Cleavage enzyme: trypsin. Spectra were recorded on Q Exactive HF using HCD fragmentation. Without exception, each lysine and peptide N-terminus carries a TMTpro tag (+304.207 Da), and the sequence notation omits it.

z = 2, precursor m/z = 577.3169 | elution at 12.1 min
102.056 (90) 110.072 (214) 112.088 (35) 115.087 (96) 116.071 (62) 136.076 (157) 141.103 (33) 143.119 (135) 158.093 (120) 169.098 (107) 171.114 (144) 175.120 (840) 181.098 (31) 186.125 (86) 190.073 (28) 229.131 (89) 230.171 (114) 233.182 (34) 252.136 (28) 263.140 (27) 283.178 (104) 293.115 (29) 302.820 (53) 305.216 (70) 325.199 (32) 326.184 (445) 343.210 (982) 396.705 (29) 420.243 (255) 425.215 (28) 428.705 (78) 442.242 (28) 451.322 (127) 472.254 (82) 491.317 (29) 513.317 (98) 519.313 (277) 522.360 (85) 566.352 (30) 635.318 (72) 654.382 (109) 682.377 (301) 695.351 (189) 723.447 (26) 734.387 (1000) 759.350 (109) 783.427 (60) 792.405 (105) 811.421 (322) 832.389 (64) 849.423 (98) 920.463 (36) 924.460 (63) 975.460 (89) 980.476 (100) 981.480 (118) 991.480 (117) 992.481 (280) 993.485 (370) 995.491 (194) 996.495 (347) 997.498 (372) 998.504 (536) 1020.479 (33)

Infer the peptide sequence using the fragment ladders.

For precursor m/z 577.3169 and charge 2+: neutral mass 1152.619 Da.

y series, reading in from the C-terminus, initial value water plus a proton (19.018):
y1 175.120: +156.102 = R
y3 343.210: +168.090 = maybe A + P; order not shown
y4 472.254: +129.044 = E
y5 635.318: +163.064 = Y
y6 734.387: +99.069 = V
Delta (MH+ - last y): 419.24 = D with the terminal +304.21

Starting from a proton (1.007), the b series reads from the N-terminus:
b1 420.243: +419.236 = D with the terminal +304.21
b2 519.313: +99.070 = V
b3 682.377: +163.064 = Y
b4 811.421: +129.044 = E
From the final b ion to the full peptide (MH+, water subtracted): 324.19 = a stretch that the mass alone does not identify

From these steps alone: DVYE<168.090>R.

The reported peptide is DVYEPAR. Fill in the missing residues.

PA weighs 168.090, for the gap of 168.090.
Total: 1152.610 Da calculated, 1152.619 Da from the precursor.

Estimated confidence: confident, 99%
Assigned peaks:
y6	734.387
y3	343.210
y1	175.120
y3-NH3	326.184
b4	811.421
b3	682.377
b2	519.313
b1	420.243
Imm-Y	136.076
y1-NH3	158.093
a3	654.382
int(PA)	169.098
Imm-E	102.056
y2-NH3	229.131
y4	472.254
y5	635.318
whole tag	305.216
a4	783.427
Imm-R-NH3	112.088
int(PA-CO)	141.103
y3-H2O	325.199
int(YE)	293.115
a2	491.317
int(VY)	263.140